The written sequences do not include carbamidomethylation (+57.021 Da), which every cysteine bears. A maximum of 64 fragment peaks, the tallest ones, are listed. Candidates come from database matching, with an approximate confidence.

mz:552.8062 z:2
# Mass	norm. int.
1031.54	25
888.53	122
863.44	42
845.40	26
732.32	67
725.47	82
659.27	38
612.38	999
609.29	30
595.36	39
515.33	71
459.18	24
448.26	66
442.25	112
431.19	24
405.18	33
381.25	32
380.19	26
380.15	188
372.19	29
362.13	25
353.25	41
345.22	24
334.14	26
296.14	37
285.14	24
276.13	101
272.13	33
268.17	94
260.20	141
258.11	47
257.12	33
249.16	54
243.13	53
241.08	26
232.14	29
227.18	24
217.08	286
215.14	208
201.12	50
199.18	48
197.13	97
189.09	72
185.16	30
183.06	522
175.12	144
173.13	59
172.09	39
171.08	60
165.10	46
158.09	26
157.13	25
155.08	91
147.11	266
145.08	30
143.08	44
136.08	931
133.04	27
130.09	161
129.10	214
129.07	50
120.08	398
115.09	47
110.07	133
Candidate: TDYLPGLIGR, high, 99%
Modifications: none
Mass error: +0.3 ppm
Backbone bonds with an ion: 7 of 9
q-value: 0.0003
Order not fixed by the main ion series: T1-D2, G6-L7
Marked peaks:
- 175.12: y1
- 232.14: y2
- 345.22: y3
- 515.33: y5
- 612.38: y6
- 725.47: y7
- 888.53: y8
- 217.08: b2
- 380.15: b3
- 158.09: y1-NH3
- 595.36: y6-NH3
- 362.13: b3-H2O
- 189.09: a2
- 155.08: internal-PG
- 199.18: internal-LI-CO
- 227.18: internal-LI
- 268.17: internal-LPG
- 381.25: internal-LPGL
- 136.08: immonium Y

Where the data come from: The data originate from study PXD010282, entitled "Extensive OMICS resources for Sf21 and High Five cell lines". Species listed for the study: Spodoptera frugiperda and Trichoplusia ni. Conditions of this sample: strain: Sf21; material: cells; extract: tryptic peptides, high pH reversed-phase prefractionated; method: MaxQuant Andromeda peak list, HCD FTMS. Enzymatic digestion was performed using trypsin. The peak lists were processed by MaxQuant, which moves fragments of known charge to their 1+ m/z.